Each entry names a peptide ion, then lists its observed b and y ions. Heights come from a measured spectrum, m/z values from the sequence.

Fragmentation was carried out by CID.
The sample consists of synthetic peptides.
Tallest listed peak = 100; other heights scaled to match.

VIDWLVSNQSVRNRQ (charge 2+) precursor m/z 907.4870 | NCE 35
(743.897,100.0%) = y12^2+
(834.452,11.0%) = b14^2+
(726.419,3.0%) = b6
(801.411,3.0%) = y13^2+
(514.266,2.0%) = b4
(627.350,2.0%) = b5
(813.451,2.0%) = b7
(328.187,1.0%) = b3
(417.220,1.0%) = y3
(650.858,1.0%) = y11^2+
(887.481,1.0%) = y7
(1397.754,1.0%) = b12

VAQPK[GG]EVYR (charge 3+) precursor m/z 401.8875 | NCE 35
(453.246,100.0%) = y6^2+
(552.793,26.0%) = y8^2+
(566.293,21.0%) = y4
(299.171,18.0%) = b3
(517.275,15.0%) = y7^2+
(338.182,14.0%) = y2
(171.113,13.0%) = b2
(437.251,13.0%) = y3
(319.685,10.0%) = b5^2+
(384.206,4.0%) = b6^2+
(175.119,2.0%) = y1
(433.740,2.0%) = b7^2+
(905.484,2.0%) = y6
(219.129,1.0%) = y3^2+

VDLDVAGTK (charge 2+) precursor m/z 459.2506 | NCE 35
(703.398,100.0%) = y7
(215.103,36.0%) = b2
(590.314,36.0%) = y6
(818.425,23.0%) = y8
(475.287,17.0%) = y5
(376.219,13.0%) = y4
(305.182,7.0%) = y3
(328.187,7.0%) = b3
(443.214,7.0%) = b4
(352.203,6.0%) = y7^2+
(542.282,4.0%) = b5
(613.319,3.0%) = b6
(771.388,1.0%) = b8

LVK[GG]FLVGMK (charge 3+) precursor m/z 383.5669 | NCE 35
(434.243,100.0%) = y4
(335.175,99.0%) = y3
(468.770,93.0%) = y7^2+
(358.229,71.0%) = b5^2+
(407.763,32.0%) = b6^2+
(217.625,27.0%) = y4^2+
(715.450,24.0%) = b5
(213.160,20.0%) = b2
(547.327,15.0%) = y5
(602.366,14.0%) = b4
(518.305,13.0%) = y8^2+
(301.687,11.0%) = b4^2+
(274.167,10.0%) = y5^2+
(228.152,7.0%) = b3^2+
(436.274,7.0%) = b7^2+
(278.153,4.0%) = y2
(347.701,4.0%) = y6^2+
(694.396,4.0%) = y6
(147.113,3.0%) = y1
(455.298,3.0%) = b3
(501.794,2.0%) = b8^2+

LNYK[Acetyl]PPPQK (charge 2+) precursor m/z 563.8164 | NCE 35
(450.253,100.0%) = y7^2+
(469.277,88.0%) = y4
(899.499,66.0%) = y7
(372.224,44.0%) = y3
(736.435,44.0%) = y6
(391.198,40.0%) = b3
(228.134,32.0%) = b2
(507.274,25.0%) = y8^2+
(980.520,12.0%) = b8
(658.356,9.0%) = b5
(755.409,8.0%) = b6
(283.668,4.0%) = y5^2+
(1013.541,3.0%) = y8
(275.171,2.0%) = y2
(368.721,2.0%) = y6^2+
(852.461,2.0%) = b7
(566.330,1.0%) = y5

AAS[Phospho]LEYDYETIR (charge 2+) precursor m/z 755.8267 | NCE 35
(959.447,100.0%) = y7
(1088.490,47.0%) = y8
(796.384,46.0%) = y6
(681.357,36.0%) = y5
(518.293,28.0%) = y4
(552.207,28.0%) = b5
(389.251,22.0%) = y3
(830.297,10.0%) = b7
(1201.573,8.0%) = y9
(715.270,7.0%) = b6
(684.790,6.0%) = y10^2+
(288.203,5.0%) = y2
(310.080,4.0%) = b3
(720.308,4.0%) = y11^2+
(1122.403,3.0%) = b9
(480.227,2.0%) = y7^2+
(544.748,2.0%) = y8^2+
(993.360,2.0%) = b8
(1336.534,2.0%) = b11
(1368.572,2.0%) = y10
(601.290,1.0%) = y9^2+
(1223.450,1.0%) = b10

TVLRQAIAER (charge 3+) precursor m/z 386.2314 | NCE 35
(478.785,100.0%) = y8^2+
(201.123,9.0%) = b2
(375.199,9.0%) = y3
(335.206,3.0%) = b6^2+
(488.283,3.0%) = y4
(422.243,2.0%) = y7^2+
(470.309,2.0%) = b4
(528.320,2.0%) = y9^2+
(669.404,2.0%) = b6
(427.266,1.0%) = b8^2+

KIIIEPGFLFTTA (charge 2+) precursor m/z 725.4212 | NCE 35
(853.445,100.0%) = y8
(597.397,96.0%) = b5
(982.488,38.0%) = y9
(680.897,36.0%) = b12^2+
(468.354,35.0%) = b4
(1158.692,32.0%) = b10
(1011.624,28.0%) = b9
(630.374,25.0%) = b11^2+
(898.540,23.0%) = b8
(1259.740,22.0%) = b11
(552.303,10.0%) = y5
(579.850,9.0%) = b10^2+
(1095.572,8.0%) = y10
(292.150,7.0%) = y3
(439.219,7.0%) = y4
(355.270,6.0%) = b3
(694.450,6.0%) = b6
(1208.656,3.0%) = y11
(699.371,2.0%) = y6
(506.315,1.0%) = b9^2+
(751.471,1.0%) = b7
(756.393,1.0%) = y7

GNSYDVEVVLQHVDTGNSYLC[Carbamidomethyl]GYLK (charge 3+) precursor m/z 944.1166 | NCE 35
(1098.044,100.0%) = y19^2+
(1286.623,81.0%) = y22^2+
(934.454,72.0%) = y16^2+
(983.988,71.0%) = y17^2+
(1205.091,57.0%) = y21^2+
(1147.578,56.0%) = y20^2+
(1033.522,51.0%) = y18^2+
(1204.584,45.0%) = b11
(813.883,44.0%) = y14^2+
(877.912,33.0%) = y15^2+
(753.396,28.0%) = y6
(1330.139,24.0%) = y23^2+
(916.460,23.0%) = y7
(1003.492,23.0%) = y8
(1174.556,23.0%) = y10
(1176.034,22.0%) = b21^2+
(1390.631,21.0%) = y12
(914.429,20.0%) = b17^2+
(963.442,19.0%) = b9
(857.408,18.0%) = b16^2+
(864.373,18.0%) = b8
(828.897,17.0%) = b15^2+
(1275.604,16.0%) = y11
(1342.619,16.0%) = b24^2+
(640.312,15.0%) = y5
(1117.535,15.0%) = y9
(1039.477,13.0%) = b19^2+
(1076.526,13.0%) = b10
(720.859,11.0%) = b13^2+
(671.325,10.0%) = b12^2+
(778.373,10.0%) = b14^2+
(480.282,9.0%) = y4
(636.262,9.0%) = b6
(638.306,9.0%) = y11^2+
(765.305,9.0%) = b7
(1096.019,9.0%) = b20^2+
(1286.076,9.0%) = b23^2+
(502.250,7.0%) = y8^2+
(537.194,7.0%) = b5
(745.353,6.0%) = y13^2+
(377.202,5.0%) = y6^2+
(587.782,4.0%) = y10^2+
(695.819,3.0%) = y12^2+
(957.945,3.0%) = b18^2+
(1341.643,3.0%) = b12
(1555.739,3.0%) = b14
(423.260,2.0%) = y3
(1489.699,2.0%) = y13
(1626.758,2.0%) = y14
(1713.808,2.0%) = b16
(1440.712,1.0%) = b13

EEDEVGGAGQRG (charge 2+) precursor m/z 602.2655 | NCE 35
(417.220,100.0%) = y4
(545.279,84.4%) = y6
(701.369,76.6%) = y8
(488.258,34.4%) = y5
(830.411,25.0%) = y9
(564.749,23.4%) = b11^2+
(787.310,21.9%) = b8
(945.438,20.3%) = y10
(503.162,15.6%) = b4
(360.199,12.5%) = y3
(232.140,10.9%) = y2
(473.223,10.9%) = y10^2+
(537.744,10.9%) = y11^2+
(259.092,9.4%) = b2
(374.119,9.4%) = b3
(659.252,7.8%) = b6
(415.709,4.7%) = y9^2+
(716.273,4.7%) = b7
(844.332,4.7%) = b9
(972.391,4.7%) = b10

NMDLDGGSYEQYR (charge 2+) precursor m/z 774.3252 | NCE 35
(959.422,100.0%) = y8
(1074.449,94.0%) = y9
(1302.560,54.0%) = y11
(758.347,40.0%) = y5
(589.229,38.0%) = b5
(1187.533,37.0%) = y10
(595.283,33.0%) = y4
(361.118,32.0%) = b3
(902.400,32.0%) = y7
(466.241,28.0%) = y3
(845.379,28.0%) = y6
(246.091,22.0%) = b2
(474.202,19.0%) = b4
(717.304,17.0%) = y12^2+
(1082.410,16.0%) = b10
(338.182,15.0%) = y2
(646.250,15.0%) = b6
(703.272,13.0%) = b7
(651.784,12.0%) = y11^2+
(1210.468,12.0%) = b11
(790.304,9.0%) = b8
(953.367,8.0%) = b9
(1373.531,8.0%) = b12
(594.270,2.0%) = y10^2+
(480.215,1.0%) = y8^2+